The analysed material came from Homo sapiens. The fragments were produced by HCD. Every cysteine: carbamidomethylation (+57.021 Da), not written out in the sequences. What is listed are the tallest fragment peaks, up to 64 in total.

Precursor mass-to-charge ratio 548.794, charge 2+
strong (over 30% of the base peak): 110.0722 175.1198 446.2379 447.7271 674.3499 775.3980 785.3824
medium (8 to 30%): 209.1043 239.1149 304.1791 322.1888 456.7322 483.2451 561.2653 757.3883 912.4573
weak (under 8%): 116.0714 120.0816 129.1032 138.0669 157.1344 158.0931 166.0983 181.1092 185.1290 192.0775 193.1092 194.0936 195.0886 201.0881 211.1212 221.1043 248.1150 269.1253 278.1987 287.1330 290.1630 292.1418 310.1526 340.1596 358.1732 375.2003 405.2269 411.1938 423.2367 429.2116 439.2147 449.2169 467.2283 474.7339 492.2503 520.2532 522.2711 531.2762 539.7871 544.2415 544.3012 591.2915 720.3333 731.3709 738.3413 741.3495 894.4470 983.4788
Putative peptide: LAHTLDAAER
Posterior probability: 99%
Could also be: none
PTMs: none
Chemical formula: C46H77N15O16
Calculated monoisotopic mass: 1095.5673 Da
Bonds covered: 8 of 9
Organism: Homo sapiens
Peak annotations:
imm. H	110.0722
a2	157.1344
y1-NH3	158.0931
y1	175.1198
int AH-CO	181.1092
b2	185.1290
int AE	201.0881
int AH	209.1043
int HT-CO	211.1212
int HT-H2O	221.1043
int HT	239.1149
y2-NH3	287.1330
int AHT-H2O	292.1418
b3-H2O	304.1791
int AHT	310.1526
b3	322.1888
y3-NH3	358.1732
y3	375.2003
b4-H2O	405.2269
b4	423.2367
y4-NH3	429.2116
y4	446.2379
y8-H2O++	447.7271
y8++	456.7322
int HTLD	467.2283
y9-H2O++	483.2451
y9++	492.2503
prec-H2O++	539.7871
y5-NH3	544.2415
y5	561.2653
y6	674.3499
y7-H2O	757.3883
y7	775.3980
y8-H2O	894.4470
y8	912.4573